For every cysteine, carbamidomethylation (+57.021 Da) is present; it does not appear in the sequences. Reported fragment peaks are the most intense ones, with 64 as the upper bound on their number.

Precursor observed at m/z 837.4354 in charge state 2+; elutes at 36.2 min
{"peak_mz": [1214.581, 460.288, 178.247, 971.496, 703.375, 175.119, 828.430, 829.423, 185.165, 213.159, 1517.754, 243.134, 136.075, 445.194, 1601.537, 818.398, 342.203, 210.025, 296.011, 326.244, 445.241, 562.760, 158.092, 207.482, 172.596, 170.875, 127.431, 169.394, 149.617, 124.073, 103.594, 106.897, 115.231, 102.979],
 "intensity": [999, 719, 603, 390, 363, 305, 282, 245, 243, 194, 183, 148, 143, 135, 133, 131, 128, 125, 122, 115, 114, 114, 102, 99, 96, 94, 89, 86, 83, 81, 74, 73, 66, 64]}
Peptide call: LVLNMREDAGDLATR
Certainty: 90%
Alternatives: nothing close
PTMs: none
Matched intensity: 55%
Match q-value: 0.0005
Neutral mass: 1672.856 Da
Assigned peaks: y1 = 175.119, y4 = 460.288, y7 = 703.375, y8 = 818.398, b2 = 213.159, b3 = 326.244, b8 = 971.496, b11 = 1214.581, y1-NH3 = 158.092, a2 = 185.165, precursor-H2O^2+ = 828.430

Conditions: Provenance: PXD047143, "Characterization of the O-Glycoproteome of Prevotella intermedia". Sample from Prevotella intermedia ATCC 25611 = DSM 20706. The peptides come from proteins digested with trypsin. MS used: Orbitrap Fusion Lumos.